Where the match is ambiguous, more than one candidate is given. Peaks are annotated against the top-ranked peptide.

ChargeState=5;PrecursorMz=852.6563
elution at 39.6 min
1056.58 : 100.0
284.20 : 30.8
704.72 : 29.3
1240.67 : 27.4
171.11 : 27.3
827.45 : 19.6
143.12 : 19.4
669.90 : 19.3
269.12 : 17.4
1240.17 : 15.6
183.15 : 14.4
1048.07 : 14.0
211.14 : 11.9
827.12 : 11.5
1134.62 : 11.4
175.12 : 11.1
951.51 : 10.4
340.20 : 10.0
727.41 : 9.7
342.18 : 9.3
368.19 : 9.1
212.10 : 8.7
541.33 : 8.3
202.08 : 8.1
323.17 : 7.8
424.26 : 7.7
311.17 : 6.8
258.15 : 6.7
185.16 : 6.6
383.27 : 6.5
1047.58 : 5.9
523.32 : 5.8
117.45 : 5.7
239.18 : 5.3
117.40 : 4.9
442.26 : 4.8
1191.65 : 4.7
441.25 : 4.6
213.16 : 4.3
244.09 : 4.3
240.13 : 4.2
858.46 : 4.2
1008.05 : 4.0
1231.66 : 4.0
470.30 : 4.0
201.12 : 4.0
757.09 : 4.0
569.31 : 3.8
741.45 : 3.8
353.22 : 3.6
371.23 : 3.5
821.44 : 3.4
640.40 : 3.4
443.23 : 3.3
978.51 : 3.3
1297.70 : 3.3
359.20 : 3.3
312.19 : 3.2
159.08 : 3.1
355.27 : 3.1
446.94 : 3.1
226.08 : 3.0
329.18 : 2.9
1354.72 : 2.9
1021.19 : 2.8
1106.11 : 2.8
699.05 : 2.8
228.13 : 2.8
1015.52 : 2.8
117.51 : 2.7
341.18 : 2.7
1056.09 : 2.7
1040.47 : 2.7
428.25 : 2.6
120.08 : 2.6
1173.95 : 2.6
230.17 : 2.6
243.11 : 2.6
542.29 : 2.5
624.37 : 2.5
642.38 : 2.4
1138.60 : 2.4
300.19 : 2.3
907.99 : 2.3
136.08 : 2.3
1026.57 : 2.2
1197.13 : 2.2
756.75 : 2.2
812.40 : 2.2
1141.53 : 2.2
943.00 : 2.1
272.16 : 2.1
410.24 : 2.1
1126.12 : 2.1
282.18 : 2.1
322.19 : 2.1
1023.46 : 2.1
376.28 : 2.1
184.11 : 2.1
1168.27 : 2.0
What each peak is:
- y1 +R, 175.12
- y9 2+, 669.90
- y9 3+, 446.94
- y10 2+ +D, 727.41
- y12 2+ +FD, 858.46
- y13 2+ +V, 907.99
- y14 2+ +S, 951.51
- y15 2+ +I, 1008.05
- y16 2+ +P, 1056.58
- y16 3+, 704.72
- y17 2+ +V, 1106.11
- y18 2+ +G, 1134.62
- y18 3+, 756.75
- y19 2+ +N, 1191.65
- y20 2+ +P, 1240.17
- y20 3+, 827.12
- b2 +AV, 171.11
- b3 +L, 284.20
- b4 +V, 383.27
- b5 +S, 470.30
- b6 +A, 541.33
- b7 +V, 640.40
- b8 +T, 741.45
- y14-NH3 2+, 943.00
- y16-H2O 2+, 1047.58
- y16-NH3 2+, 1048.07
- y18-NH3 2+, 1126.12
- y20-NH3 2+, 1231.66
- b6-H2O, 523.32
- a2, 143.12
- a4, 355.27
- internal-SA, 159.08
- internal-PI-CO, 183.15
- internal-NP-CO, 184.11
- internal-VL-CO, 185.16
- internal-VT, 201.12
- internal-PI, 211.14
- internal-NP, 212.10
- internal-VL, 213.16
- internal-NE-H2O, 226.08
- internal-VQ, 228.13
- internal-VSA-H2O, 240.13
- internal-QN, 243.11
- internal-NE, 244.09
- internal-VSA, 258.15
- internal-PNG, 269.12
- internal-AVT, 272.16
- internal-LVS-H2O, 282.18
- internal-LVS, 300.19
- internal-TPI, 312.19
- internal-PIM, 342.18
- internal-PNGV, 368.19
- internal-LVSA, 371.23
- internal-PIMV, 441.25
- internal-TPIM, 443.23
- internal-PIMVQ, 569.31
- immonium F, 120.08
- cleaved tag, 230.17
- y18 3+ M+1, 757.09
- y20 3+ M+1, 827.45
- y20 2+ M+1, 1240.67
Likeliest peptide: AVLVSAVTPIMVQNENNPNGVPISVFDDIRNNTAK[TMT6plex]HR (strong, 90%); else AVLVSAVTPLMVQNENNPNGVPISVFDDIRNNTAK[TMT6plex]HR (very weak, 10%)
Mods: a TMT 6/10/11-plex tag on K35 | Chemical formula: C182[13C]4H305N54[15N]O57S | Calculated monoisotopic mass: 4258.2484 Da | Backbone bonds with an ion: 19 of 36

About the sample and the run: The biological material was derived from Chryseobacterium sp. P567. Sample details: strain: WX1; material: cells; time: 24 h; medium: doxycycline degradation medium. Enzyme used for proteolysis: trypsin. The peptide ions were fragmented by HCD; the mass spectrometer was Orbitrap Exploris 480.